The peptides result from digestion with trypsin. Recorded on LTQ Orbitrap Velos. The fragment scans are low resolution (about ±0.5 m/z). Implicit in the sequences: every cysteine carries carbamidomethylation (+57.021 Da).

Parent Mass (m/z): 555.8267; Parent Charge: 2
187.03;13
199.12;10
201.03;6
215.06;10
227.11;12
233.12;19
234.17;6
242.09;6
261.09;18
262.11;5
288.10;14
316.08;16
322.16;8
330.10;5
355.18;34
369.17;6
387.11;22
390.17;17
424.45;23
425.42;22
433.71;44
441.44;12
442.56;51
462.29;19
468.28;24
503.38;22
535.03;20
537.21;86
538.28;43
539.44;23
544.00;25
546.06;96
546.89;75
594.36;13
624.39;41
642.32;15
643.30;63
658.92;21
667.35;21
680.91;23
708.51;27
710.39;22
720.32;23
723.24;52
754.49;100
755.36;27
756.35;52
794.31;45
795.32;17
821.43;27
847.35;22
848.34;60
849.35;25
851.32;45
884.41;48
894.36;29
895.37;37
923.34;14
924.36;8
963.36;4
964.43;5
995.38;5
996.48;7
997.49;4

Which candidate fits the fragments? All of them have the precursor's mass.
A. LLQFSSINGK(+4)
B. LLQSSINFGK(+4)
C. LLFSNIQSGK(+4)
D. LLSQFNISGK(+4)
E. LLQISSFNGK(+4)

E; LLQISSFNGK(+4). For the b and y ions, the match counts are 8 for A, 7 for B, 5 for C, 5 for D and 10 for E.

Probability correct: 0.99
Fragment ions:
199.12: a2
227.11: b2
322.16: y3
355.18: b3
442.56: y8 2+
468.28: b4
642.32: b6
643.30: y6
756.35: y7
884.41: y8